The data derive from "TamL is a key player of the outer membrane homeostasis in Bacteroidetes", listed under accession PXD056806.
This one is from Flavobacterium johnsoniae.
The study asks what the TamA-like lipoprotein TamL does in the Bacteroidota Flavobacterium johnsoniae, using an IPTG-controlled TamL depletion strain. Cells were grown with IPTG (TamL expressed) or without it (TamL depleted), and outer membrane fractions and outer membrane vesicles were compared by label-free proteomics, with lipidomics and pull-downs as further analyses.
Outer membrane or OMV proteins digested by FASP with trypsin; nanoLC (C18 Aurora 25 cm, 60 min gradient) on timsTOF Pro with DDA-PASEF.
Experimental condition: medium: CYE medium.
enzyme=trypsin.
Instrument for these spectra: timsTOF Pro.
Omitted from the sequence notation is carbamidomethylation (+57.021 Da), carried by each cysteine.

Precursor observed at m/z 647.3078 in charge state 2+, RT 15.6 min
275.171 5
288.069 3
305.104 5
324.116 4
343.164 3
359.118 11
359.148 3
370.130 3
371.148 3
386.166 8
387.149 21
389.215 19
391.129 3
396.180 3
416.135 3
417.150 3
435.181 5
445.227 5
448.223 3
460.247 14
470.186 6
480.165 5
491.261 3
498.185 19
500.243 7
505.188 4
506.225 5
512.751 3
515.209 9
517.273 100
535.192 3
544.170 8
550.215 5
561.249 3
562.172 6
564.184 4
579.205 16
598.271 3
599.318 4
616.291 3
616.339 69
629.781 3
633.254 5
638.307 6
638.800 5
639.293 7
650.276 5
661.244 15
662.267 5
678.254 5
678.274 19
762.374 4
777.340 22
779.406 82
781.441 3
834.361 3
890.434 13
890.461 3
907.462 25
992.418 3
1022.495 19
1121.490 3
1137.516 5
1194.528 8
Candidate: VGDDQYVGANAGK (high, 99%)
PTMs: none
Calculated monoisotopic mass: 1292.5997 Da
Mass error: +1.0 ppm
Bonds covered: 10 of 12
Protein's organism: Flavobacterium johnsoniae
Explained peaks: y3 = 275.171, y4 = 389.215, y5 = 460.247, y6 = 517.273, y7 = 616.339, y8 = 779.406, y9 = 907.462, y10 = 1022.495, y11 = 1137.516, y12 = 1194.528, b4 = 387.149, b5 = 515.209, b6 = 678.274, b7 = 777.340, b8 = 834.361, y6-NH3 = 500.243, y7-NH3 = 599.318, y8-NH3 = 762.374, y9-NH3 = 890.434, b5-NH3 = 498.185, b6-NH3 = 661.244, a6 = 650.276, parent-H2O(2+) = 638.307, parent-NH3(2+) = 638.800, int DDQ = 359.118, int DQYV = 506.225